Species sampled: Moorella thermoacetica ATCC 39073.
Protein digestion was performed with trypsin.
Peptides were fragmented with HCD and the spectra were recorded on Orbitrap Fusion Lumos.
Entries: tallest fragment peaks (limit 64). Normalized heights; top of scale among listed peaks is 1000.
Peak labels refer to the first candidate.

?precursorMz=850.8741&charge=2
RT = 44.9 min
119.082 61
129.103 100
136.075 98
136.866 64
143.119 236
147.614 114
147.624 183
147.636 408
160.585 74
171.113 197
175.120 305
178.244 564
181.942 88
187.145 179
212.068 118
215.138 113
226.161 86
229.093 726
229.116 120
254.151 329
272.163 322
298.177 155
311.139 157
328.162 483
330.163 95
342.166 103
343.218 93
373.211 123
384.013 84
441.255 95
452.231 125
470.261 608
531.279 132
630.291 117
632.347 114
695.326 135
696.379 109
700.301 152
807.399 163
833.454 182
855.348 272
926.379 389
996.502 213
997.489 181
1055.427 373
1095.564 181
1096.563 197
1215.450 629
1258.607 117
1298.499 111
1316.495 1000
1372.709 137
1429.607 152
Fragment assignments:
136.08,imm Y
143.12,a2
171.11,b2
175.12,y1
254.15,b3-H2O
272.16,b3
452.23,y3
855.35,y6
926.38,y7
1055.43,y8
1215.45,y9
1298.50,y10-H2O
1316.50,y10
1429.61,y11
Interpretation: GITITC[Carbamidomethyl]EAC[Carbamidomethyl]NEYNR (prob. 99%)
Modifications: carbamidomethylation on C6 and carbamidomethylation on C9
Formula: C68H109N21O26S2
Backbone bonds with an ion: 9 of 13
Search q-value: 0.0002
Precursor neutral mass: 1699.734 Da
Specificity: one end was not made by the enzyme
Order taken from the database: G1-I2, C9-E11, Y12-N13